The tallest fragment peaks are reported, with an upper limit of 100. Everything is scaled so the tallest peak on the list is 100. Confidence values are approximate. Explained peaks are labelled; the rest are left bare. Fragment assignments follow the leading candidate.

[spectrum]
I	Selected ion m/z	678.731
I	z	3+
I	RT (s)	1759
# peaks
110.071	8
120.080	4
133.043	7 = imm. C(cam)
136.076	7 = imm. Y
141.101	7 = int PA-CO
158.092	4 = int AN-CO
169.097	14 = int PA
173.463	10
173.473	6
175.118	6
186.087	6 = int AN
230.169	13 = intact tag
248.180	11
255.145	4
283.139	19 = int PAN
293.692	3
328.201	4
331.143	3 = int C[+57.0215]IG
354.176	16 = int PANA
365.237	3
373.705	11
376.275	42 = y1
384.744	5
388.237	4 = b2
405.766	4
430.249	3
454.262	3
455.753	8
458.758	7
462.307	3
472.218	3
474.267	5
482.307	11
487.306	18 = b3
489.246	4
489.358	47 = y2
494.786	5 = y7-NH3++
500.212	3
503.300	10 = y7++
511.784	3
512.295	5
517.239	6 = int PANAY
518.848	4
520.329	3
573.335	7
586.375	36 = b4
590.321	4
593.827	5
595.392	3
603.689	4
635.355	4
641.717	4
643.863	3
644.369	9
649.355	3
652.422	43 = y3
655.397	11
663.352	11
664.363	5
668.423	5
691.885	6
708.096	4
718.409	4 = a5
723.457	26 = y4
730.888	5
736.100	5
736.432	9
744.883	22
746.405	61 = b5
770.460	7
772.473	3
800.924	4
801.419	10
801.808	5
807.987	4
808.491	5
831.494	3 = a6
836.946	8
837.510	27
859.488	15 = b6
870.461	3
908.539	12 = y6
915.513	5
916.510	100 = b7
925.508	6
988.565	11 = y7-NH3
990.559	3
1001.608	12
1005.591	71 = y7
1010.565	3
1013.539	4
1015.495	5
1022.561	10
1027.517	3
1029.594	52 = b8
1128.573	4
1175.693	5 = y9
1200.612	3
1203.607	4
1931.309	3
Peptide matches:
1. [+229.1629]-GTVVC[+57.0215]IGLPANAYLK[+229.1629] (secure)
PTMs: a TMT 6/10/11-plex tag on the N-terminus, carbamidomethylation on C5 and a TMT 6/10/11-plex tag on K15
Formula: C87[13C]8H158N20[15N]2O24S
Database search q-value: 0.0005
Protein match: alcohol dehydrogenase (CTHT_0004620, G0RXX4)
Position in protein: 269-283
Taxon: Chaetomium thermophilum
Observed mass: 2033.171 Da
Residues whose order the peaks leave open: G1-T2, A10-N11

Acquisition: Sample: Thermochaetoides thermophila. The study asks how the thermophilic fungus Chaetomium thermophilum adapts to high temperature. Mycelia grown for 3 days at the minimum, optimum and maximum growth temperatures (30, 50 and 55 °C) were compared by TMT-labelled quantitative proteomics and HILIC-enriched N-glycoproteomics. Sample conditions: strain: CGMCC 3.17990; material: mycelium; medium: CCM medium; time: 3 days growth; temperature: 30, 50 and 55 °C mixed in one TMT set; fraction: 11. Protease for the digest: trypsin. Fragmentation by HCD; spectra measured on Q Exactive Plus.